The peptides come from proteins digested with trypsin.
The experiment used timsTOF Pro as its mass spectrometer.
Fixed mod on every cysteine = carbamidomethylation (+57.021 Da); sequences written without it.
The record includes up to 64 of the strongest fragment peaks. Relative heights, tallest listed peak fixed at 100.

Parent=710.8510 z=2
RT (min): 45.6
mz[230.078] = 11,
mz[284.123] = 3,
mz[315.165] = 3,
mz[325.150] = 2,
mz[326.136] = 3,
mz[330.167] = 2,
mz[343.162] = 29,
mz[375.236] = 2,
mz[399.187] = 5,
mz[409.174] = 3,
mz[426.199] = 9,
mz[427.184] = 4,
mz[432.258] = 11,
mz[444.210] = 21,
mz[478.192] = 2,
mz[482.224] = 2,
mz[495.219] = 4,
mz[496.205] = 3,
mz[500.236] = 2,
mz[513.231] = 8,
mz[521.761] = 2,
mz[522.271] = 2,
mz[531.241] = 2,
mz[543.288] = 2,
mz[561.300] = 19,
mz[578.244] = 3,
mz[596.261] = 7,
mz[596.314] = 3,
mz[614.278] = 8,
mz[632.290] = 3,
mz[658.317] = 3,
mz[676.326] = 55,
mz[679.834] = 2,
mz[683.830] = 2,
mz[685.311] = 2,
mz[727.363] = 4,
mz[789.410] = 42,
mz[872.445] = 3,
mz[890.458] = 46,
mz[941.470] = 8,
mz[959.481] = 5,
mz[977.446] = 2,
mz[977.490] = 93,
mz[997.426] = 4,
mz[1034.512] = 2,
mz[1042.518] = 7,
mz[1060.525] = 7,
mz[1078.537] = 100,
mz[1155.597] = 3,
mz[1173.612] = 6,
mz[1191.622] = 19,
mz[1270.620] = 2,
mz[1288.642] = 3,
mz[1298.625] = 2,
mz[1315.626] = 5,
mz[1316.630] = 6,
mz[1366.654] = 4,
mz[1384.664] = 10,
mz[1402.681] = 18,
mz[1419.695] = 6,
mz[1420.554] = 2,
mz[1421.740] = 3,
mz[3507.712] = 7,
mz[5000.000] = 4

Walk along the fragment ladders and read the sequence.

The precursor is at m/z 710.8510, its charge is 2+, and its neutral mass is 1419.687 Da.

The y series is read from the C-terminus and starts from water plus a proton (19.018):
y(n) 375.236: +356.218 = residues not identified by this step
y(n) 432.258: +57.022 = G
y(n) 561.300: +129.042 = E
y(n) 676.326: +115.026 = D
y(n) 789.410: +113.084 = L/I
y(n) 890.458: +101.048 = T
y(n) 977.490: +87.032 = S
y(n) 1078.537: +101.047 = T
y(n) 1191.622: +113.085 = L/I
Difference between MH+ and the last y ion: 229.07 = a gap that could be D + N

b ladder from the N-terminus, baseline proton = 1.007:
b2 230.078: +229.071 = a gap that could be D + N
b3 343.162: +113.084 = L/I
b4 444.210: +101.048 = T
b5 531.241: +87.031 = S
b6 632.290: +101.049 = T

Sequence with mass gaps: [229.071]LTSTLDEG[356.218]. Each L may be isoleucine.

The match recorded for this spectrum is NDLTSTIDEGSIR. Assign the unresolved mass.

229.071 Da is ND, whose residues add up to 229.070.
356.218 Da is SIR, whose residues add up to 356.217.
Peptide mass: 1419.684 Da (calculated).

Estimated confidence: almost certain, 99%
Labelled peaks: 230.078: b2, 315.165: a3, 325.150: b3-H2O, 326.136: b3-NH3, 330.167: internal DLT, 343.162: b3, 375.236: y3, 426.199: b4-H2O, 427.184: b4-NH3, 432.258: y4, 444.210: b4, 513.231: b5-H2O, 531.241: b5, 543.288: y5-H2O, 561.300: y5, 596.314: y11²⁺, 614.278: b6-H2O, 632.290: b6, 658.317: y6-H2O, 676.326: y6, 727.363: b7-H2O, 789.410: y7, 872.445: y8-H2O, 890.458: y8, 959.481: y9-H2O, 977.490: y9, 1060.525: y10-H2O, 1078.537: y10, 1173.612: y11-H2O, 1191.622: y11, 1288.642: y12-H2O